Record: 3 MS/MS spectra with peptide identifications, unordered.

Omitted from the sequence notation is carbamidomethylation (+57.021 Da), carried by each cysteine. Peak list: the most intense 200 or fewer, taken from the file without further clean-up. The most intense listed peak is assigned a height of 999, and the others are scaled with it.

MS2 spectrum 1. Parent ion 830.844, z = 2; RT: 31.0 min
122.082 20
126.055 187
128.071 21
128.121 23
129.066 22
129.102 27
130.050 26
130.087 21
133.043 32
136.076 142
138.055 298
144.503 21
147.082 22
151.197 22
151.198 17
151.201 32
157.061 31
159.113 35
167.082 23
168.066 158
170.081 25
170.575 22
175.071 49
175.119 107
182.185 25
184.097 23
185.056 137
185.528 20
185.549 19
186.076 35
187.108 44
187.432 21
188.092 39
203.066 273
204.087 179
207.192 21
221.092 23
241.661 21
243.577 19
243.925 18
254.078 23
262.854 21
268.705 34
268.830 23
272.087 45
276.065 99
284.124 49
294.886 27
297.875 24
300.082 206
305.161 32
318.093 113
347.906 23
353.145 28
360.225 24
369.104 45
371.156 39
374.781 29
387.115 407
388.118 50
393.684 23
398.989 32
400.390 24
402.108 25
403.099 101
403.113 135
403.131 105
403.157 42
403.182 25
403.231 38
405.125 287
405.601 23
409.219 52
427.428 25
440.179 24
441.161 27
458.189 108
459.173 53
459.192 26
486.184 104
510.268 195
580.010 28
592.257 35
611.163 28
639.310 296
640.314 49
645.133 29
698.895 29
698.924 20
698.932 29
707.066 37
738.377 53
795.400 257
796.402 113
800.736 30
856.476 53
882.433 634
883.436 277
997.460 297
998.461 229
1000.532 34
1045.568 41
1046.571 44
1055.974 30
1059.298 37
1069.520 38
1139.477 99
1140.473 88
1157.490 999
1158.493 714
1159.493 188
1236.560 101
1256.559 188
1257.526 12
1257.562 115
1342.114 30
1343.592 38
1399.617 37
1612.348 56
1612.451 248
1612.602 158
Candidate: DSDSVCDSGVETSFR
Confidence: 0.99
Cleavages seen: 12 of 14
Precursor neutral mass: 1659.673 Da
Stretches of unproven order: D1-S2, S13-F14
Assignments: 1157.490: y10; 1158.493: y10+i; 882.433: y8; 387.115: b4-H2O; 997.460: y9; 639.310: y5; 405.125: b4; 883.436: y8+i; 203.066: b2; 795.400: y7; 998.461: y9+i; 300.082: b3-H2O; 510.268: y4; 1256.559: y11; 1159.493: y10+2i; 185.056: b2-H2O; 1257.562: y11+i; 796.402: y7+i; 318.093: b3; 175.119: y1; 486.184: b5-H2O; 276.065: internal CD; 1139.477: y10-H2O; 1140.473: y10-H2O+i; 738.377: y6; 409.219: y3; 388.118: b4-H2O+i; 640.314: y5+i; 175.071: a2; 187.108: internal SV; 1343.592: y12; 159.113: internal SV-CO; 305.161: y2-NH3; 133.043: imm(C(cam))

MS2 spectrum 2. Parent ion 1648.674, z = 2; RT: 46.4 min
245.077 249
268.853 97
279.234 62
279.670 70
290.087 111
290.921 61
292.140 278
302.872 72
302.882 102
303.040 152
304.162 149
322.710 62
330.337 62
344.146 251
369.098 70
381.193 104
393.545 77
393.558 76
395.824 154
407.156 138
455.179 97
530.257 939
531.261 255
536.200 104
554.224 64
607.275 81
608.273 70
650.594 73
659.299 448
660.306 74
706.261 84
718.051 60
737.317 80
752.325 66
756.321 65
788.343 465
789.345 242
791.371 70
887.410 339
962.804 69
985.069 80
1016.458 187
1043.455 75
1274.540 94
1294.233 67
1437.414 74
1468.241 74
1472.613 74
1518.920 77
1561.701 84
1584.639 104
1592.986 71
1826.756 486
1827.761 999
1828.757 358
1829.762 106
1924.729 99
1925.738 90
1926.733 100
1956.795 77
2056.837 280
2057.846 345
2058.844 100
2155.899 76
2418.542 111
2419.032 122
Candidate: YQDEVFGGFVTEPQEES[Phospho]EEEVEEPEER
Confidence: 0.99
Cleavages seen: 11 of 26
Precursor neutral mass: 3295.333 Da
Stretches of unproven order: Y1-D3, V5-F9, V10-E12, P13-S17, P24-E25, E26-R27
Assignments: 1827.761: y15-H3PO4+i; 530.257: y4; 1826.756: y15-H3PO4; 788.343: y6; 659.299: y5; 1828.757: y15-H3PO4+2i; 2057.846: y17-H3PO4+i; 887.410: y7; 2056.837: y17-H3PO4; 531.261: y4+i; 344.146: internal DEV; 245.077: internal DE; 789.345: y6+i; 1016.458: y8; 304.162: y2; 407.156: b3; 1829.762: y15-H3PO4+3i; 536.200: b4; 1926.733: y15+2i; 2058.844: y17-H3PO4+2i; 1924.729: y15; 1274.540: y10; 1925.738: y15+i; 1043.455: b9; 1472.613: y12-H3PO4; 660.306: y5+i

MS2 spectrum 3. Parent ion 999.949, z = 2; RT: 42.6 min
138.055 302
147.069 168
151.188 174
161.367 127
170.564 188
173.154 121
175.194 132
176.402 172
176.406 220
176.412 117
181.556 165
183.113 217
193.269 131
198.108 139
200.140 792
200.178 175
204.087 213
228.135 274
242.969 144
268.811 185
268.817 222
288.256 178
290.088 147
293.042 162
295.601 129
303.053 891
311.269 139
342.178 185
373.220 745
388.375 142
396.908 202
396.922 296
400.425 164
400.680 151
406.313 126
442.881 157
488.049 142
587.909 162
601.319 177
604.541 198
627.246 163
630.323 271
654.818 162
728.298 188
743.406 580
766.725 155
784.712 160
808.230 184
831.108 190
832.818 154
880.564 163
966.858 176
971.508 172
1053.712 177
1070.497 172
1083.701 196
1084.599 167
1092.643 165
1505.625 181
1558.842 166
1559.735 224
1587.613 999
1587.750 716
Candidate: NINMDNDLEVLTSS[Phospho]PTR
Confidence: 0.90
Cleavages seen: 5 of 16
Precursor neutral mass: 1997.883 Da
Stretches of unproven order: N1-I2, M4-L11, S13-S14, P15-R17
Assignments: 200.140: a2; 373.220: y3; 743.406: y7-H3PO4; 228.135: b2; 630.323: y6-H3PO4; 1559.735: y14-H3PO4; 728.298: y6; 342.178: b3; 971.508: y9-H3PO4; 1084.599: y10-H3PO4; 627.246: y5

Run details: Biological source: Homo sapiens. Experimental condition: strain: U2OS expressing HA-RelA; material: HA-RelA immunoprecipitate from cell lysate; genotype: stable HA-RelA expression; extract: TiO2 phosphopeptide enrichment; medium: DMEM with 10% fetal bovine serum. The sample was digested using trypsin. Acquired on Q Exactive HF with CID.